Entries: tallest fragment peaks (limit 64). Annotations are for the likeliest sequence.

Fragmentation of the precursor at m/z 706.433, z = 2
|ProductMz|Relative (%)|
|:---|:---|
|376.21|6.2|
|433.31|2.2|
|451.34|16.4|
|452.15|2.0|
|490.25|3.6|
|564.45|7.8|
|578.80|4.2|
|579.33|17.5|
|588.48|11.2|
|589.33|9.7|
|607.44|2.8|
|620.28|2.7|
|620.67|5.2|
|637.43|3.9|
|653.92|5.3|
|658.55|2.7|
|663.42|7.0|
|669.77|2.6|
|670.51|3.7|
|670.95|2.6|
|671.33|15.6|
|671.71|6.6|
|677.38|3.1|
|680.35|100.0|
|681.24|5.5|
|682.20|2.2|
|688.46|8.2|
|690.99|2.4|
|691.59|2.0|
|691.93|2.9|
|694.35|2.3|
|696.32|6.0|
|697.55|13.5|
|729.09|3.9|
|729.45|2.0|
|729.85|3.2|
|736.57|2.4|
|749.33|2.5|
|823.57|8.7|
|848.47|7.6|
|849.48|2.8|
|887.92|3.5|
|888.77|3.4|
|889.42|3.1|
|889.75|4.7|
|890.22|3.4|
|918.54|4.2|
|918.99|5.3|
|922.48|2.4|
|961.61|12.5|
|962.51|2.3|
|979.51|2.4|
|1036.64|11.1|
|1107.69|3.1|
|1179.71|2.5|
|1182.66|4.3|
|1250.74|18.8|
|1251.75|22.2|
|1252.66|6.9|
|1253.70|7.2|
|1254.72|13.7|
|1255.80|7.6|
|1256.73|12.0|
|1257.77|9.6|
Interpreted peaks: 451.34 y_1, 564.45 y_2, 663.42 y_3, 823.57 y_4, 1036.64 y_7, 376.21 b_1, 749.33 b_5, 848.47 b_6, 961.61 b_7, 697.55 parent-H2O(2+), 452.15 y_1 iso1, 849.48 b_6 iso1
Best match: (tmtpro)-AGGVC(cam)VIK(tmtpro) [99%]
Calculated monoisotopic mass: 1410.8514 Da
Intensity explained: 20%
Bond coverage: 5 of 7
Termini: one end was not made by the enzyme
Stretches of unproven order: G2-V4

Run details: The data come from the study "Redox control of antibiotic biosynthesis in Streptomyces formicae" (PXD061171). organism=Streptomyces formicae. Conditions of this sample: material: whole-cell biomass; medium: SFM agar; time: 5 days growth. Cleavage enzyme: trypsin. Fragment spectra were generated by CID and measured on Orbitrap Eclipse. Low-resolution MS/MS; allow 0.5 m/z on fragment masses.